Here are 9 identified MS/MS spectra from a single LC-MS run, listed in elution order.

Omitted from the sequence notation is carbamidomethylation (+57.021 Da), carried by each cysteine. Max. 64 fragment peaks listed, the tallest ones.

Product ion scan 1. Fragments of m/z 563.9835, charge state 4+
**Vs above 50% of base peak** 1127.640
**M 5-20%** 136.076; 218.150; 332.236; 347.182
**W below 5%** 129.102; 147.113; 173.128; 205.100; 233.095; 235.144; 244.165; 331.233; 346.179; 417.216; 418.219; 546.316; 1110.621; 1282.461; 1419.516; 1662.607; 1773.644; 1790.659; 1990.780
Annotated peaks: 129.10 -> y1-H2O | 136.08 -> immonium Y | 147.11 -> y1 | 235.14 -> a2 | 1282.46 -> y10 | 1419.52 -> y11 | 1773.64 -> y14-NH3 | 1790.66 -> y14 | 1990.78 -> y16
Proposed sequence: YVSLENQHCEHCNSCTSK (very likely, 90%)
Formula: C89H137N29O34S3
Theoretical neutral mass: 2251.9045 Da

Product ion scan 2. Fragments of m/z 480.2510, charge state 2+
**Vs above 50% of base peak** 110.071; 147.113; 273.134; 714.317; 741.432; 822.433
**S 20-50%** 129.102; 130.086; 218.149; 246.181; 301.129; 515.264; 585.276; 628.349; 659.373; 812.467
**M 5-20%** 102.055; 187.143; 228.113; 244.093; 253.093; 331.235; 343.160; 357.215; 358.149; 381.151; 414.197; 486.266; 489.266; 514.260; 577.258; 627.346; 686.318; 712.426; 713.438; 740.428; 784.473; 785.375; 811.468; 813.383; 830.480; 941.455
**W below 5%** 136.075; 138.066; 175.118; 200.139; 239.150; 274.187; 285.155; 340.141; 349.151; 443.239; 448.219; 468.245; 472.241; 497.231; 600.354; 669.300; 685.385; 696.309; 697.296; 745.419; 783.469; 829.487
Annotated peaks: 102.06 -> immonium E | 110.07 -> immonium H | 129.10 -> y1-H2O | 130.09 -> y1-NH3 | 136.08 -> immonium Y | 147.11 -> y1 | 246.18 -> y2 | 285.16 -> b4 | 357.22 -> y3-H2O | 448.22 -> b5 | 585.28 -> b6 | 696.31 -> b7-H2O | 714.32 -> b7 | 813.38 -> b8
Proposed sequence: GAGVYHEVK (very likely, 90%)
Formula: C43H66N12O13
Theoretical neutral mass: 958.4872 Da
Probably mixed in: VREEILAK, charge 2, m/z 479.29; its peaks: 218.15 -> y2 | 331.24 -> y3 | 514.26 -> b4 | 627.35 -> b5 | 740.43 -> b6 | 811.47 -> b7

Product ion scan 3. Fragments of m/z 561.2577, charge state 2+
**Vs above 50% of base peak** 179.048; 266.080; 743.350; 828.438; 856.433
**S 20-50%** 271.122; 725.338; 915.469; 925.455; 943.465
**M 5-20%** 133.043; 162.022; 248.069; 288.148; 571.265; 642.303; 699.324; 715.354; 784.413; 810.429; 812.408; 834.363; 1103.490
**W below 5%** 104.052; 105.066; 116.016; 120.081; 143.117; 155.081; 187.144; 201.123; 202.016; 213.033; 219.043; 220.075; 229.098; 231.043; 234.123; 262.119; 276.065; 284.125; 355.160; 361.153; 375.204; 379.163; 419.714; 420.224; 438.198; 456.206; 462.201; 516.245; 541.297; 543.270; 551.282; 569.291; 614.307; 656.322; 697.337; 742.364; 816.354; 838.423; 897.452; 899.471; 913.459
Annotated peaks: 104.05 -> immonium M | 133.04 -> immonium C(cam) | 155.08 -> int PG | 179.05 -> y1 | 201.12 -> int LS | 248.07 -> y2-H2O | 266.08 -> y2 | 271.12 -> b2-NH3 | 284.13 -> int PGE | 288.15 -> b2 | 355.16 -> int PGEA | 361.15 -> y3-H2O | 379.16 -> y3 | 419.71 -> b8-H2O^2 | 456.21 -> int PGEAT | 462.20 -> y4-H2O | 543.27 -> a5 | 569.29 -> int PGEATL | 571.27 -> b5 | 614.31 -> a6 | 642.30 -> b6 | 715.35 -> a7 | 725.34 -> b7-H2O | 743.35 -> b7 | 816.35 -> y8-H2O | 828.44 -> a8 | 834.36 -> y8 | 838.42 -> b8-H2O | 856.43 -> b8 | 915.47 -> a9 | 925.46 -> b9-H2O | 943.47 -> b9
Proposed sequence: MRPGEATLSC (near certain, 99%)
Formula: C44H76N14O16S2
Theoretical neutral mass: 1120.5005 Da

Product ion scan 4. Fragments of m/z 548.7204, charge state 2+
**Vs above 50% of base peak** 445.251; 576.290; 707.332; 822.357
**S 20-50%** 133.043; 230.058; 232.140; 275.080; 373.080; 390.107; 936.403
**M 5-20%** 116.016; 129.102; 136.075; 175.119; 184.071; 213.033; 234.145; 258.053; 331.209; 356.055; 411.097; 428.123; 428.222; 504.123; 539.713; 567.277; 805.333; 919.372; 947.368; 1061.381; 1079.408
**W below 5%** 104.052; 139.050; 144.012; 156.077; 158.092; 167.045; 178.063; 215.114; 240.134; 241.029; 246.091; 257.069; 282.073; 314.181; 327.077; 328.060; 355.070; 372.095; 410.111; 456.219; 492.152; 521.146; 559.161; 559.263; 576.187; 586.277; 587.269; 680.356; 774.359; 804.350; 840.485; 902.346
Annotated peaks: 104.05 -> immonium M | 133.04 -> a1 | 158.09 -> y1-NH3 | 175.12 -> y1 | 215.11 -> y2-NH3 | 232.14 -> y2 | 246.09 -> int MN | 257.07 -> b2-H2O | 258.05 -> b2-NH3 | 275.08 -> b2 | 314.18 -> y3-NH3 | 331.21 -> y3 | 372.10 -> b3-H2O | 373.08 -> b3-NH3 | 390.11 -> b3 | 428.22 -> y4-NH3 | 445.25 -> y4 | 504.12 -> b4-NH3 | 521.15 -> b4 | 539.71 -> parent-H2O^2 | 559.26 -> y5-NH3 | 576.29 -> y5 | 707.33 -> y6 | 804.35 -> y7-H2O | 805.33 -> y7-NH3 | 822.36 -> y7 | 919.37 -> y8-NH3 | 936.40 -> y8
Proposed sequence: CNDMMNVGR (near certain, 99%)
Formula: C40H69N15O15S3
Theoretical neutral mass: 1095.4260 Da

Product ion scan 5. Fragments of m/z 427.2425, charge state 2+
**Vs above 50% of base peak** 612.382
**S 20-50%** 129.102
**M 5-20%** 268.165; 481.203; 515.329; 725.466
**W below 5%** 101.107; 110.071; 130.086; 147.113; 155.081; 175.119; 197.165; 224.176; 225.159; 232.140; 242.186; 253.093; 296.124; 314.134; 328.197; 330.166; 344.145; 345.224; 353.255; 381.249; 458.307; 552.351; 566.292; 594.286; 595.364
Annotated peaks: 101.11 -> immonium K | 110.07 -> immonium H | 129.10 -> y1-H2O | 130.09 -> y1-NH3 | 147.11 -> y1 | 242.19 -> y2-H2O | 253.09 -> b2 | 481.20 -> b4 | 566.29 -> a5 | 594.29 -> b5
Proposed sequence: HDLDIIK (very likely, 90%)
Formula: C38H64N10O12
Theoretical neutral mass: 852.4705 Da

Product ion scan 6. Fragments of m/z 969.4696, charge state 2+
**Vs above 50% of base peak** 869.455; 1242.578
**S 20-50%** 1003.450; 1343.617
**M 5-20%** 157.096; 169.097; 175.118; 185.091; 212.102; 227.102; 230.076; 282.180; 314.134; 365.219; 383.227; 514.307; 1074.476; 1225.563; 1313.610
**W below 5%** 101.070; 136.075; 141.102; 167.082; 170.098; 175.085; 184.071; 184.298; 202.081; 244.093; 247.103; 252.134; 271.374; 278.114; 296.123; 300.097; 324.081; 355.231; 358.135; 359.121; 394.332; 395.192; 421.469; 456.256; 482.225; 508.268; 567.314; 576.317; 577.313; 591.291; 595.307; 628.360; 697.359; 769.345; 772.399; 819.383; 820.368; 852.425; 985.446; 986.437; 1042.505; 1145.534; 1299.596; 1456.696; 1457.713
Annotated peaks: 141.10 -> int PA-CO | 157.10 -> a2 | 167.08 -> b2-H2O | 169.10 -> int PA | 170.10 -> int PA iso1 | 175.12 -> y1 | 184.07 -> int SGG-H2O | 185.09 -> b2 | 202.08 -> int SGG | 227.10 -> int PE | 282.18 -> int PAL | 296.12 -> b3-H2O | 314.13 -> b3 | 383.23 -> int PALT | 395.19 -> int PEPA | 482.23 -> b5 | 567.31 -> a6 | 591.29 -> y7 | 595.31 -> b6 | 819.38 -> y10 | 985.45 -> y12-H2O | 986.44 -> y12-NH3 | 1003.45 -> y12 | 1074.48 -> y13 | 1145.53 -> y14 | 1225.56 -> y15-NH3 | 1242.58 -> y15 | 1343.62 -> y16 | 1456.70 -> y17
Proposed sequence: SPEPALTPAAPSGGNGSGSGAR (near certain, 99%)
Formula: C79H128N26O31
Theoretical neutral mass: 1936.9239 Da

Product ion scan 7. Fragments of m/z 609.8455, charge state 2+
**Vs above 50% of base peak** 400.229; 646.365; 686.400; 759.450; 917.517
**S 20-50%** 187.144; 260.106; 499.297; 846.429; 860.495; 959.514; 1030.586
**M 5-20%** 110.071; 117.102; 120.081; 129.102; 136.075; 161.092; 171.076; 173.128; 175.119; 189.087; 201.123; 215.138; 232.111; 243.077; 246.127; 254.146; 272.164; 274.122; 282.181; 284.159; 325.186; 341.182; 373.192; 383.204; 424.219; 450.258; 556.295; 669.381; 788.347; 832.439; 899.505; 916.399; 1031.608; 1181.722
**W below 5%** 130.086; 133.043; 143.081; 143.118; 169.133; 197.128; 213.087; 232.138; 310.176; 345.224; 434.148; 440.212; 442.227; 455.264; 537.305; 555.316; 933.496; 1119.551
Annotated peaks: 120.08 -> immonium F | 161.09 -> a2 | 169.13 -> int VP-CO | 171.08 -> b2-H2O | 173.13 -> int SL-CO | 175.12 -> y1 | 187.14 -> int TL-CO | 189.09 -> b2 | 197.13 -> int VP | 201.12 -> int SL | 215.14 -> int TL | 284.16 -> b3-H2O | 325.19 -> int VPQ | 341.18 -> b4-H2O | 383.20 -> y3-NH3 | 400.23 -> y3 | 442.23 -> b5-H2O | 450.26 -> y8-H2O^2 | 499.30 -> y4 | 555.32 -> b6-H2O | 646.37 -> y5 | 759.45 -> y6 | 860.50 -> y7 | 899.51 -> y8-H2O | 917.52 -> y8
Proposed sequence: TSLGTLFVPQR (near certain, 99%)
Formula: C55H91N15O16
Theoretical neutral mass: 1217.6768 Da

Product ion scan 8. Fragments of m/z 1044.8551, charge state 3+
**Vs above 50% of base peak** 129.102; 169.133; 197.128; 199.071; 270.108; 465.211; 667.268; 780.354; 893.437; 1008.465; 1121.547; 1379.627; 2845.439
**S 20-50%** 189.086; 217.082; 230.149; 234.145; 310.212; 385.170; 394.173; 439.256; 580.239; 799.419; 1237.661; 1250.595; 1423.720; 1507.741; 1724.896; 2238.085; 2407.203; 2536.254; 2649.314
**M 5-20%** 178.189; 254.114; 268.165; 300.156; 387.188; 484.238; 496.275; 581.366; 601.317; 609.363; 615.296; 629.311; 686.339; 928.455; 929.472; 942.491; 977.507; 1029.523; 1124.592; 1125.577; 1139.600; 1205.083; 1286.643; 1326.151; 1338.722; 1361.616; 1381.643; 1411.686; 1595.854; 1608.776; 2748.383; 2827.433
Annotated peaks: 129.10 -> y1-H2O | 169.13 -> int PV-CO | 189.09 -> a2 | 197.13 -> int PV | 199.07 -> b2-H2O | 217.08 -> b2 | 230.15 -> int TK | 234.15 -> y2 | 268.17 -> int APV | 270.11 -> b3-H2O | 300.16 -> int LEG | 310.21 -> int PVL | 385.17 -> b4 | 387.19 -> int KEE | 394.17 -> y3 | 439.26 -> int PVLE | 465.21 -> y4 | 484.24 -> b5 | 496.28 -> int PVLEG | 580.24 -> y5 | 609.36 -> int PVLEGL | 667.27 -> y6 | 780.35 -> y7 | 893.44 -> y8 | 1008.47 -> y9 | 1121.55 -> y10 | 1250.60 -> y11 | 1326.15 -> b24-NH3^2 | 1361.62 -> y12-H2O | 1379.63 -> y12 | 1411.69 -> b13 | 1507.74 -> y13 | 1608.78 -> y14 | 2407.20 -> y21 | 2536.25 -> y22 | 2649.31 -> y23 | 2748.38 -> y24 | 2827.43 -> y25-H2O | 2845.44 -> y25
Proposed sequence: DTAPVLEGLKEEEITKEEIDILSDACSK (near certain, 99%)
Formula: C133H222N32O52S
Theoretical neutral mass: 3131.5432 Da

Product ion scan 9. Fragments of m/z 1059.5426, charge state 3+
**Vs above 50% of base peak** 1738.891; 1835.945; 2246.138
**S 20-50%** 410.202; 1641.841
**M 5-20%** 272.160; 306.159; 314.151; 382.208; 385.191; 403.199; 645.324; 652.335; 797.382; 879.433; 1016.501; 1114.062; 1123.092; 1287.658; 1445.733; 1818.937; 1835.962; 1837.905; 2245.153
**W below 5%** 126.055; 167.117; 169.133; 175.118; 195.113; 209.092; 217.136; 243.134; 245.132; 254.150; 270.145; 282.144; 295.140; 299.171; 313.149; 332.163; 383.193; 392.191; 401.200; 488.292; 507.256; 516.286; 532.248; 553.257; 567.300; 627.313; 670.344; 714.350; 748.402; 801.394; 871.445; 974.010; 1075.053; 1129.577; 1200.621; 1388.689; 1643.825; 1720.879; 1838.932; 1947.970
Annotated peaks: 167.12 -> int PP-CO | 175.12 -> y1 | 195.11 -> int PP | 217.14 -> a2 | 243.13 -> int LE | 245.13 -> b2 | 254.15 -> int PVG | 272.16 -> int LSA | 282.14 -> int PPS | 295.14 -> int PSQ-H2O | 306.16 -> y2 | 313.15 -> int PSQ | 314.15 -> b3-H2O | 332.16 -> b3 | 385.19 -> b4-H2O | 401.20 -> int SALE | 403.20 -> b4 | 410.20 -> int PPSQ | 488.29 -> a5 | 507.26 -> int PPSQP | 516.29 -> b5 | 627.31 -> b6-H2O | 645.32 -> b6 | 714.35 -> b7-H2O | 748.40 -> y6 | 879.43 -> y7 | 974.01 -> y18-NH3^2 | 1016.50 -> y8 | 1114.06 -> y21-H2O^2 | 1123.09 -> y21^2 | 1129.58 -> y9 | 1200.62 -> y10 | 1287.66 -> y11 | 1388.69 -> y12 | 1445.73 -> y13 | 1641.84 -> y15 | 1720.88 -> y16-H2O | 1738.89 -> y16 | 1818.94 -> y17-NH3 | 1835.95 -> y17 | 2245.15 -> y21
Proposed sequence: MLSALESTVPPSQPPPVGTSAIHMSLLEMR (near certain, 99%)
Formula: C138H230N36O43S3
Theoretical neutral mass: 3175.6080 Da

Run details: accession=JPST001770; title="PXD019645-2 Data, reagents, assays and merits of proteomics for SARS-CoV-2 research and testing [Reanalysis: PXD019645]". Enzymatic digestion was performed using trypsin. Tandem mass spectra were obtained on Orbitrap Fusion Lumos.